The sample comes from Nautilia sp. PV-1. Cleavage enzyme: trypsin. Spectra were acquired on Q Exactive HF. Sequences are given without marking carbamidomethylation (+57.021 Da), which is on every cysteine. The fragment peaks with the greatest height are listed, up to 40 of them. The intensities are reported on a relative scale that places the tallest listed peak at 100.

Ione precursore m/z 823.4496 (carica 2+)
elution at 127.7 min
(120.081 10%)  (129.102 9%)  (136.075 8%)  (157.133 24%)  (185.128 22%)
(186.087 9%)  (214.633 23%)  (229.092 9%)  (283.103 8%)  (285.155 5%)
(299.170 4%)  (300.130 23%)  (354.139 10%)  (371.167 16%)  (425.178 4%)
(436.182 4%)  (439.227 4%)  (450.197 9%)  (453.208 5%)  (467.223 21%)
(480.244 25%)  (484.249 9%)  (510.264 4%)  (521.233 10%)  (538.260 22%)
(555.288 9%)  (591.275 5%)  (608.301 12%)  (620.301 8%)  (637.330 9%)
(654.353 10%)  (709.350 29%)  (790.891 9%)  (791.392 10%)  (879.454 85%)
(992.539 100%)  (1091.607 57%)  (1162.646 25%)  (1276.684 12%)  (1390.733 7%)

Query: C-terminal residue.
K (lysine).

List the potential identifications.
ALANNAVIGLTQGFEK (confident, 99%)

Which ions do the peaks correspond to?
imm F at 120.081, y_1-H2O at 129.102, a_2 at 157.133, b_2 at 185.128, int(AN) at 186.087, int(NN) at 229.092, int(NAV) at 285.155, int(LAN) at 299.170, int(ANN) at 300.130, int(ANNA) at 371.167, b_5-NH3 at 467.223, y_4 at 480.244, b_5 at 484.249, b_6-NH3 at 538.260, b_6 at 555.288, y_5-NH3 at 591.275, y_5 at 608.301, b_7-NH3 at 637.330, b_7 at 654.353, y_6 at 709.350, y_8 at 879.454, y_9 at 992.539, y_10 at 1091.607, y_11 at 1162.646, y_12 at 1276.684, y_13 at 1390.733

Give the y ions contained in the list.
y4, y5, y6, y8, y9, y10, y11, y12 and y13.

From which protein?
Large ribosomal subunit protein uL6 (rplF, B9L6L8, Nautilia profundicola), residues 70 to 85.